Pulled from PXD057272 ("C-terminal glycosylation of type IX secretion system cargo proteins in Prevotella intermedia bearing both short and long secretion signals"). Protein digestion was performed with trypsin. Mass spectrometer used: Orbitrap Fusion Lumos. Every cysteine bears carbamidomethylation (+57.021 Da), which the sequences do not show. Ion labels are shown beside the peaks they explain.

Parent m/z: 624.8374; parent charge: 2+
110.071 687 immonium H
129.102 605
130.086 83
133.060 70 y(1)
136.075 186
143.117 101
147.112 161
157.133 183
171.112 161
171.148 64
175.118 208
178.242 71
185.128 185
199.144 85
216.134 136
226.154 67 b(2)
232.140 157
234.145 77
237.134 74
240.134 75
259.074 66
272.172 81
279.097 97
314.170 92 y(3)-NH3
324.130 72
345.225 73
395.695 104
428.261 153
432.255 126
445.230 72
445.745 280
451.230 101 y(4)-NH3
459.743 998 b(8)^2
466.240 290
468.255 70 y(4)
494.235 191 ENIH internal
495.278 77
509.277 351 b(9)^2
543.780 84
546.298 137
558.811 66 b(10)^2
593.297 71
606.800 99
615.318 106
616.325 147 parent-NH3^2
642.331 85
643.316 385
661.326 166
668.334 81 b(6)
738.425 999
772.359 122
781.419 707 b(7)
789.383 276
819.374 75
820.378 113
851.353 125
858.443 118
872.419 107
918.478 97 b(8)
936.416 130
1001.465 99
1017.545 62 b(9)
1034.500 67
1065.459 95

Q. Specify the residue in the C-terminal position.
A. N, asparagine.

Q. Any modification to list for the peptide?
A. None to report.

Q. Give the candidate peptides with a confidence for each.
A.
* KPQAENIHVVN, probability 99%

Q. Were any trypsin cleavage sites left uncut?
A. No site was missed.

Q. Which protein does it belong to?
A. Formate--tetrahydrofolate ligase (fhs, A0A2D3NBK1), residues 538 to 548.

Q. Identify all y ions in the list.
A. y1 and y4.